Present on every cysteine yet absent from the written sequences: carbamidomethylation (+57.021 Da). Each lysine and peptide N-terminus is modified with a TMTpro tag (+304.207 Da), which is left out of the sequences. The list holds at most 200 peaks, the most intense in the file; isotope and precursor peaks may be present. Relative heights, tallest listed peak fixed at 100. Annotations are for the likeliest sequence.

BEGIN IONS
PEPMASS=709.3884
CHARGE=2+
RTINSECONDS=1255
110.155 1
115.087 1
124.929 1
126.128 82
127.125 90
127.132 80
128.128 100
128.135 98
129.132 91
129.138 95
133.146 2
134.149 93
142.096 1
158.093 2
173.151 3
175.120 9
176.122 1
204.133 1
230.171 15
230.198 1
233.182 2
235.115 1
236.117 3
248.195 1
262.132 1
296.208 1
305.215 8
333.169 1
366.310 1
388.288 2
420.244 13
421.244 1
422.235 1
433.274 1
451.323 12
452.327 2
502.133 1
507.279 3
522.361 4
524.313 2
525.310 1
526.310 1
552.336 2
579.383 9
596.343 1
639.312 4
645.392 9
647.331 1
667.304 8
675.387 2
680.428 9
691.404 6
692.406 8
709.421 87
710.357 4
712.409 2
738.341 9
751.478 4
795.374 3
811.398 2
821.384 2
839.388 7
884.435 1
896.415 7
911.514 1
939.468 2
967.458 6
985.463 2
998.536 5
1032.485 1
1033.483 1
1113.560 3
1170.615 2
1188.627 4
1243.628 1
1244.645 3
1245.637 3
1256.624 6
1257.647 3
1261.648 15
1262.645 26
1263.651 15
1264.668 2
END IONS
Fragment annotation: 126.128 is reporter, 127.125 is reporter, 127.132 is reporter, 128.128 is reporter, 128.135 is reporter, 129.132 is reporter, 129.138 is reporter, 133.146 is reporter, 134.149 is reporter, 305.215 is whole tag, 420.244 is b1, 421.244 is b1+i, 451.323 is y1, 452.327 is y1+i, 507.279 is b2, 522.361 is y2, 579.383 is y3, 639.312 is a3, 667.304 is b3, 680.428 is y4, 738.341 is b4, 751.478 is y5, 811.398 is a5, 821.384 is b5-H2O, 839.388 is b5, 896.415 is b6, 911.514 is y6, 967.458 is b7, 998.536 is y7
Putative IDs:
  DSCATGAK (prob. 0.99)
Chemical formula: C46[13C]14H102N12[15N]4O20S | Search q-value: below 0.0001 | Measured neutral mass: 1416.762 Da

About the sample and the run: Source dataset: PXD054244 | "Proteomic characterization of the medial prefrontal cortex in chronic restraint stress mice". Sample: Mus musculus. Experimental condition: material: medial prefrontal cortex. The peptides come from proteins digested with trypsin. Tandem mass spectra were obtained on Orbitrap Fusion Lumos.